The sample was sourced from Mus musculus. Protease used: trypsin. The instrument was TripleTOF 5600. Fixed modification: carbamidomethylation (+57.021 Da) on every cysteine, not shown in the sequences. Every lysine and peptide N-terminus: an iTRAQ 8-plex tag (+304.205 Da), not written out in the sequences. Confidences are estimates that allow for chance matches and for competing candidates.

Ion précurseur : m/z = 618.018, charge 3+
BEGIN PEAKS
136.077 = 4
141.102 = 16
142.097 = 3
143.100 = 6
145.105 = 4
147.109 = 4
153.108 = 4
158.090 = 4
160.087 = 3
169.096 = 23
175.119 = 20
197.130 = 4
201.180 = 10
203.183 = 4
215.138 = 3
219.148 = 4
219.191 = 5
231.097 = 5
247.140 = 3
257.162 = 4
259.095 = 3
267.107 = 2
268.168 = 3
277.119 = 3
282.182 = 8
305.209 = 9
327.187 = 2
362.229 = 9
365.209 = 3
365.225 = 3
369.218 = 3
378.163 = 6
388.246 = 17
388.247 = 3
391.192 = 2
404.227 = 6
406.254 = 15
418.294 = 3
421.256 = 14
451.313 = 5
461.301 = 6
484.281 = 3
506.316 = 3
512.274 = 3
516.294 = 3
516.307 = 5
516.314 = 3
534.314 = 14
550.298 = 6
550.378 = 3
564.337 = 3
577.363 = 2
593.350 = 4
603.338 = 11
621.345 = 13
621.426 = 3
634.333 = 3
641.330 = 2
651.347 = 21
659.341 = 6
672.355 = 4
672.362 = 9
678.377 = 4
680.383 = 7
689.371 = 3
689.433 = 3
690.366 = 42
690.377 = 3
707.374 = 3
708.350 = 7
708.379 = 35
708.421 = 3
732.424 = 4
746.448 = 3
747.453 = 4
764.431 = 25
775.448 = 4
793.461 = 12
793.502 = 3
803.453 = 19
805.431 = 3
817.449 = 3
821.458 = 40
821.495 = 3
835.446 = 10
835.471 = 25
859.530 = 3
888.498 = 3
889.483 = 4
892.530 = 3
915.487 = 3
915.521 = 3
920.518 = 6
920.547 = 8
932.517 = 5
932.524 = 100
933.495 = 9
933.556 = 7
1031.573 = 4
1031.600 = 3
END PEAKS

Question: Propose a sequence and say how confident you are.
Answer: TQSSLVPALTEFVR (prob. 99%)

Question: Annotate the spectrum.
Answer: 175.119 y1, 421.256 y3, 550.298 y4, 651.347 y5, 764.431 y6, 835.471 y7, 932.517 y8, 1031.600 y9, 516.294 y9++, 406.254 b1, 534.314 b2, 621.345 b3, 708.379 b4, 821.458 b5, 920.547 b6, 158.090 y1-NH3, 257.162 y2-NH3, 404.227 y3-NH3, 817.449 y7-H2O, 915.487 y8-NH3, 564.337 y10-NH3++, 516.307 b2-H2O, 603.338 b3-H2O, 690.377 b4-H2O, 803.453 b5-H2O, 506.316 a2, 593.350 a3, 680.383 a4, 282.182 int. PAL, 378.163 int. TEF, 512.274 int. PALTE, 659.341 int. PALTEF, 305.209 tag ion

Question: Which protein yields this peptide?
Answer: Protein CutA (Cuta, Q9CQ89), residues 123 to 136.

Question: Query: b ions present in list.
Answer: b1, b2, b3, b4, b5 and b6.

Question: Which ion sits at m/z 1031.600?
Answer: m/z 1031.600 represents y9, namely the last 9 residues (VPALTEFVR), charge 1+.